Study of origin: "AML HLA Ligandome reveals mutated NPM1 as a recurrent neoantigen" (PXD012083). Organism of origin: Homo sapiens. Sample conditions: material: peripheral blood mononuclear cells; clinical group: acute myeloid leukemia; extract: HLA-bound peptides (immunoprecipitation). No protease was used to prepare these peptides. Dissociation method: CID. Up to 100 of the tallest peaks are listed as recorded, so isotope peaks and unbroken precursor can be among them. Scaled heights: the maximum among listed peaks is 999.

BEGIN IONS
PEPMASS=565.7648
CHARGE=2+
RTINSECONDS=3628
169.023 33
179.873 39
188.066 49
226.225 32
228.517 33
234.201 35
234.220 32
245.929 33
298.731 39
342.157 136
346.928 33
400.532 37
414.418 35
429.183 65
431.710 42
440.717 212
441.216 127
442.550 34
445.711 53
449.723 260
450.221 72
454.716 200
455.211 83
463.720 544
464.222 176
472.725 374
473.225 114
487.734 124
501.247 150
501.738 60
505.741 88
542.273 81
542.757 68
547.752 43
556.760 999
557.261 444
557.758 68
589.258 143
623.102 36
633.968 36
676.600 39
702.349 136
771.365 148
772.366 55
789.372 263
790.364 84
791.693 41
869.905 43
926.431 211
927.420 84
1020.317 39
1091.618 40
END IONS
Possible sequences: {"ETSRDLSHW": "confident"}
PTMs: none | Monoisotopic mass: 1129.5152 Da | Backbone bonds with an ion: 5 of 8 | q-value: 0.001 | Protein: Beta-1-syntrophin (SNTB1, Q13884) | Protein positions: 416-424 | Organism: Homo sapiens | Observed mass: 1129.515 Da | Order not fixed by the main ion series: T2-D5
Assigned peaks: {"342.157": "y2", "429.183": "y3", "454.716": "b8-H2O++", "455.211": "b8-NH3++", "463.720": "b8++", "464.222": "b8++ 13C", "501.247": "y8++", "542.273": "y4", "556.760": "precursor-H2O++", "557.261": "precursor-H2O++ 13C", "557.758": "precursor-H2O++ 13C2", "589.258": "b5", "702.349": "b6", "771.365": "b7-H2O", "772.366": "b7-H2O 13C", "789.372": "b7", "926.431": "b8"}